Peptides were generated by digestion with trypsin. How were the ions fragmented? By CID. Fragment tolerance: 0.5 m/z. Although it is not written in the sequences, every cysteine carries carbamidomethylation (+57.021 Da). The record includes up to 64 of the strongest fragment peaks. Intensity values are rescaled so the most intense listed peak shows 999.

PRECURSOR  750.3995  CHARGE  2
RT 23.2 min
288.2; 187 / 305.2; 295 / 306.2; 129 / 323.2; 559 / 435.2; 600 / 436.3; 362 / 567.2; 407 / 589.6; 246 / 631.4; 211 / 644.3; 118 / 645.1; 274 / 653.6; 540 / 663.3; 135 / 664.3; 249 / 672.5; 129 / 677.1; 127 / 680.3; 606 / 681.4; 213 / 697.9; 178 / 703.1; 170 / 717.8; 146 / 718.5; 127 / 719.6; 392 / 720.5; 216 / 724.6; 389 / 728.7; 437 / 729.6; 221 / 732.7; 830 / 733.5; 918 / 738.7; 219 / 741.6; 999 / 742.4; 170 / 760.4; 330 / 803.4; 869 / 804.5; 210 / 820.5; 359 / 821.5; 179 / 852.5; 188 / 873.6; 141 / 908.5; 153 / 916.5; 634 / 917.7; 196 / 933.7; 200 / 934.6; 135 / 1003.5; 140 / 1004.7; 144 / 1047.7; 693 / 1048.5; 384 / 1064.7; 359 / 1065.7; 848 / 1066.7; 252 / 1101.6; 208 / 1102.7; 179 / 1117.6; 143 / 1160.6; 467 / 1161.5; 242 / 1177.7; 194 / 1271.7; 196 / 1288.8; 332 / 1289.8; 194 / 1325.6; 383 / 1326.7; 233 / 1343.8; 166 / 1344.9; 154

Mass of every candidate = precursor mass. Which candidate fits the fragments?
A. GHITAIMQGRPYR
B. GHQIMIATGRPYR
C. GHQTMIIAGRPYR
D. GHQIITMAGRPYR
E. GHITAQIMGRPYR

GHQIMIATGRPYR, option B. Match counts for b and y ions: 7 for A, 15 for B, 10 for C, 12 for D and 6 for E.

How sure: 99%
Fragment annotation: 741.6 (p-H2O^2); 733.5 (b7-H2O); 1065.7 (b10); 680.3 (b6); 435.2 (y3); 323.2 (b3); 653.6 (y11^2); 567.2 (b5); 1325.6 (b12); 1064.7 (y9); 820.5 (y7); 305.2 (b3-H2O); 1066.7 (b10 isotope); 589.6 (y10^2); 1326.7 (b12 isotope); 681.4 (b6 isotope); 631.4 (y5-NH3); 933.7 (y8); 1177.7 (y10); 852.5 (b8); 821.5 (y7 isotope); 934.6 (y8 isotope); 663.3 (b6-NH3 or b12^2)